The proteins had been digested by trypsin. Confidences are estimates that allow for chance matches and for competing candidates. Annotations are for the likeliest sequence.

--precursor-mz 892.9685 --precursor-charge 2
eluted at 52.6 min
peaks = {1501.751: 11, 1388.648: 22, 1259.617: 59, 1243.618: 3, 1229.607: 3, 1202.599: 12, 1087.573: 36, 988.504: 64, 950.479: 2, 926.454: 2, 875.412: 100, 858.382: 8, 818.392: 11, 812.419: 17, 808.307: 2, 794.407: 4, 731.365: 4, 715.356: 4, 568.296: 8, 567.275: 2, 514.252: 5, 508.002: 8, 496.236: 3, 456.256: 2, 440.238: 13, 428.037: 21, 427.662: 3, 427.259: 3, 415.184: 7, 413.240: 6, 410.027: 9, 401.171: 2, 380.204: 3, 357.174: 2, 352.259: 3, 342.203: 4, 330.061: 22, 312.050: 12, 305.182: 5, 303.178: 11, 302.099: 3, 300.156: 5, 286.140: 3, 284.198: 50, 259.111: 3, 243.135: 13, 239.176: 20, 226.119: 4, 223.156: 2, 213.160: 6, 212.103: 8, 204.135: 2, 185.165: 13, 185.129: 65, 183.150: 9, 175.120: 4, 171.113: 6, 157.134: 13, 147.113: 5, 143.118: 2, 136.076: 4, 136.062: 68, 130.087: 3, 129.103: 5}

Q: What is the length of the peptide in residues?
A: 17 residues long.

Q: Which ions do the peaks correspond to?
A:
875.412: y8
185.129: b2
988.504: y9
1259.617: y12
284.198: b3
1087.573: y10
1388.648: y13
185.165: int VL-CO
440.238: y4
243.135: int LE
157.134: a2
1202.599: y11
1501.751: y14
818.392: y7
303.178: y3
568.296: y5
858.382: y8-NH3
415.184: int LEGD
413.240: int AVLE
171.113: int AV
213.160: int VL
300.156: int LEG
136.076: immonium Y
175.120: y1
342.203: int VLE
731.365: y6
302.099: int EGD
401.171: int EGDV
143.118: int AV-CO

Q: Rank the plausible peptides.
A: IAVLEGDVLGSYQHGAR
How sure: 99%